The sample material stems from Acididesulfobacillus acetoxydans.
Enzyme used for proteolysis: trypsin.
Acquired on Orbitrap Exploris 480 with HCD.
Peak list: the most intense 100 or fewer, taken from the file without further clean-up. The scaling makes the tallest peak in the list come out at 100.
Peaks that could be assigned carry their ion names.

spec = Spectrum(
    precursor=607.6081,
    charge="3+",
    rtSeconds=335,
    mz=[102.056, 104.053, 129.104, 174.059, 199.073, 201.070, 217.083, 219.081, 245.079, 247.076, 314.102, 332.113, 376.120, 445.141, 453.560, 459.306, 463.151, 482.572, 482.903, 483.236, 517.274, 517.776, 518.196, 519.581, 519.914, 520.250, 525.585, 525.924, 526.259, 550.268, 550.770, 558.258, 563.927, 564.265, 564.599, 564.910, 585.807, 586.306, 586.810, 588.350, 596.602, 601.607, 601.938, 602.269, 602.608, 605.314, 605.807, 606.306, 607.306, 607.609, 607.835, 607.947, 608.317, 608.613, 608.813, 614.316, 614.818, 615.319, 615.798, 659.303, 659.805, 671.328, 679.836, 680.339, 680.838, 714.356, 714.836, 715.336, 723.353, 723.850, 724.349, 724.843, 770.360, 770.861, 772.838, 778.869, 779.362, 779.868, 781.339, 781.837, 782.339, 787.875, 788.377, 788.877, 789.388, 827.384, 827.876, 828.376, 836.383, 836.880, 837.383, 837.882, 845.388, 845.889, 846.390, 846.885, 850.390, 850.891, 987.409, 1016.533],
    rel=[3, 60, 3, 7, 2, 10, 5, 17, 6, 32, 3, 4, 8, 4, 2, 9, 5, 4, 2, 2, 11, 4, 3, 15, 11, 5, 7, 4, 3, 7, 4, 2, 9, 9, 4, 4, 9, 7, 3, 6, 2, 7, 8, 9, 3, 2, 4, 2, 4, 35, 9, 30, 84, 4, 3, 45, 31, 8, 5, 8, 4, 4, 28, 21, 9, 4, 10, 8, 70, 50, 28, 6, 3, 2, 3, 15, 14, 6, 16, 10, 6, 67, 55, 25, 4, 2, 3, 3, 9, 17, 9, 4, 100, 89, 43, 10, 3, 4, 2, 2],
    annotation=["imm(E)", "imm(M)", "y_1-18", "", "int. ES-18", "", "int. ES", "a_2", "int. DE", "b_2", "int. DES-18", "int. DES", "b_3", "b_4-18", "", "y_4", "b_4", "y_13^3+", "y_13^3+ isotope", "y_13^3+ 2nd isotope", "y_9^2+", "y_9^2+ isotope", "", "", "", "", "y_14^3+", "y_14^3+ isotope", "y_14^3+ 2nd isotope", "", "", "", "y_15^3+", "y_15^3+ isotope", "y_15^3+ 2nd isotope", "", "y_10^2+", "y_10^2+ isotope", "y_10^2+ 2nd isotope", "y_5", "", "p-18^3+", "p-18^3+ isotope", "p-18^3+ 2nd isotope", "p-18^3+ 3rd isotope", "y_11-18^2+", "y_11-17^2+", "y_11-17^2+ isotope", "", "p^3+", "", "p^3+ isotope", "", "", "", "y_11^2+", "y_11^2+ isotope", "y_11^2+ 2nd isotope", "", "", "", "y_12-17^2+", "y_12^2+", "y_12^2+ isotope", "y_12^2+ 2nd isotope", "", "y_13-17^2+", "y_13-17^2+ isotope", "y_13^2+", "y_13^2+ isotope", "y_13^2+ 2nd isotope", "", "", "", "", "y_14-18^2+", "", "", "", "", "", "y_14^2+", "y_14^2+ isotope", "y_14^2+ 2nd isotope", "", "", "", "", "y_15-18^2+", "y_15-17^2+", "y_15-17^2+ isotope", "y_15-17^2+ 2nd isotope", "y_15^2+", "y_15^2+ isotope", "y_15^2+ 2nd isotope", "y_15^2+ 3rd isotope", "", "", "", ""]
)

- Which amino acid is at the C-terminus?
  That is lysine (K).

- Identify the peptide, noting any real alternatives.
  MDESMGHSSRDEVRGK
Estimated probability: 99%